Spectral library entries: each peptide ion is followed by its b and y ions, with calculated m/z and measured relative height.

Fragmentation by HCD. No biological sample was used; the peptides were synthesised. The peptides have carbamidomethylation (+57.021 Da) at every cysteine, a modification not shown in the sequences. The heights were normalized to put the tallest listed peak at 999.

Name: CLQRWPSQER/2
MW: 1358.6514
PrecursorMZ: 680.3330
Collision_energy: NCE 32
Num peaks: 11
175.119 999 y1
274.122 240 b2
304.162 80 y2
402.181 140 b3
558.282 440 b4
616.305 999 y5
744.361 270 b5
802.384 619 y6
928.446 140 b7
1056.504 100 b8
1185.547 370 b9

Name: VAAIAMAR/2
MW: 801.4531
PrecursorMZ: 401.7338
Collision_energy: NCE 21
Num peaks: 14
171.113 619 b2
175.119 20 y1
242.150 350 b3
246.156 20 y2
281.163 40 y5^2
316.681 50 y6^2
352.200 20 y7^2
355.234 60 b4
377.197 130 y3
426.271 10 b5
448.234 719 y4
561.318 340 y5
632.355 999 y6
703.392 310 y7

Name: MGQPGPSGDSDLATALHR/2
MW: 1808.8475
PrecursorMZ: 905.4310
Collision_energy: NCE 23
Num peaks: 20
175.119 20 y1
312.178 30 y2
317.128 40 b3
425.262 20 y3
471.202 30 b5
496.299 20 y4
597.347 20 y5
668.384 10 y6
670.334 20 y13^2
747.371 999 y15^2
781.468 20 y7
811.400 50 y16^2
827.335 20 b9
839.911 10 y17^2
983.527 30 y9
1029.394 10 b11
1155.575 20 y11
1339.660 30 y13
1396.682 10 y14
1493.734 40 y15

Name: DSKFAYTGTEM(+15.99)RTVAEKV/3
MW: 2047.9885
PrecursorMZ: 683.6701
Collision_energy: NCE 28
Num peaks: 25
118.086 83 y1
203.066 42 b2
246.181 389 y2
331.161 166 b3
375.224 83 y3
446.261 97 y4
475.260 83 y8^2
478.230 305 b4
549.267 208 b5
590.306 28 y10^2
618.816 111 y11^2
669.340 305 y12^2
712.330 69 b6
750.872 458 y13^2
752.840 42 b13^2
786.390 791 y14^2
802.375 125 b14^2
837.893 180 b15^2
859.925 999 y15^2
870.399 166 b8
902.415 458 b16^2
923.972 55 y16^2
949.514 28 y8
966.462 83 b17^2
1236.625 28 y11

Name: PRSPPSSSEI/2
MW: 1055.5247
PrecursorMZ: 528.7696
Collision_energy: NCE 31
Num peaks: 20
132.102 390 y1
254.161 260 b2
261.145 70 y2
268.153 40 b5^2
311.669 140 b6^2
341.193 160 b3
348.177 40 y3
355.185 80 b7^2
398.701 100 b8^2
438.246 40 b4
463.222 190 b9^2
535.299 30 b5
619.293 30 y6
622.331 420 b6
709.363 460 b7
716.346 60 y7
796.395 549 b8
803.378 30 y8
925.437 999 b9
959.479 30 y9

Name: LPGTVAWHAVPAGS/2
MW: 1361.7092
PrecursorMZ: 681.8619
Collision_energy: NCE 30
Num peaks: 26
106.050 10 y1
163.071 20 y2
211.144 50 b2
234.108 30 y3
268.166 30 b3
331.161 999 y4
369.213 30 b4
430.230 50 y5
431.732 80 b8^2
467.251 140 b9^2
468.282 10 b5
516.785 110 b10^2
539.319 10 b6
600.830 30 b12^2
625.320 90 y13^2
629.341 10 b13^2
638.326 30 y7
725.398 20 b7
824.405 20 y8
862.457 40 b8
895.442 30 y9
933.494 120 b9
994.510 20 y10
1032.562 320 b10
1152.580 50 y12
1249.632 20 y13

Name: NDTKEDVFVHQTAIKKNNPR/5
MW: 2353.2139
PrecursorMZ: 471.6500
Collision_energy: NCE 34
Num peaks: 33
175.119 170 y1
230.077 60 b2
230.114 40 b4^2
272.172 290 y2
314.680 160 y5^2
378.727 240 y6^2
386.215 120 y3
435.269 130 y7^2
436.249 999 y11^3
469.272 350 y12^3
470.788 120 y8^2
475.217 30 b8^2
500.258 569 y4
518.295 549 y13^3
521.312 240 y9^2
551.318 120 y14^3
585.341 370 y10^2
589.660 60 y15^3
628.353 519 y5
632.674 70 y16^3
653.871 589 y11^2
675.373 40 y17^3
703.289 20 b6
703.405 150 y12^2
756.448 220 y6
776.939 100 y13^2
826.473 30 y14^2
869.532 60 y7
883.987 20 y15^2
940.569 60 y8
948.508 20 y16^2
1041.616 100 y9
1169.675 40 y10

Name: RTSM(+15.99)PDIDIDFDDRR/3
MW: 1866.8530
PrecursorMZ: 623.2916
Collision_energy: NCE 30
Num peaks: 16
166.114 999 y2^2
175.119 166 y1
223.627 458 y3^2
331.220 83 y2
354.675 874 y5^2
412.188 83 y6^2
468.730 916 y7^2
492.223 125 b4
582.786 541 y9^2
640.299 291 y10^2
688.826 83 y11^2
704.303 166 b6
856.383 83 y14^2
932.414 208 b8
1160.525 83 b10
1537.647 83 b13

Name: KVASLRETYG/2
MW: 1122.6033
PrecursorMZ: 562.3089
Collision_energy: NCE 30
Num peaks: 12
228.171 90 b2
239.103 50 y2
299.208 30 b3
443.261 40 b8^2
524.793 90 b9^2
625.294 30 y5
738.378 40 y6
784.468 10 b7
825.410 190 y7
885.515 20 b8
896.447 999 y8
995.516 470 y9

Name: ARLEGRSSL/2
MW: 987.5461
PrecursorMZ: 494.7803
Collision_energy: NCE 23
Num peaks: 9
132.102 150 y1
228.146 300 b2
342.201 450 b6^2
385.717 300 b7^2
429.233 350 b8^2
470.272 849 b4
519.289 999 y5
648.331 350 y6
761.415 849 y7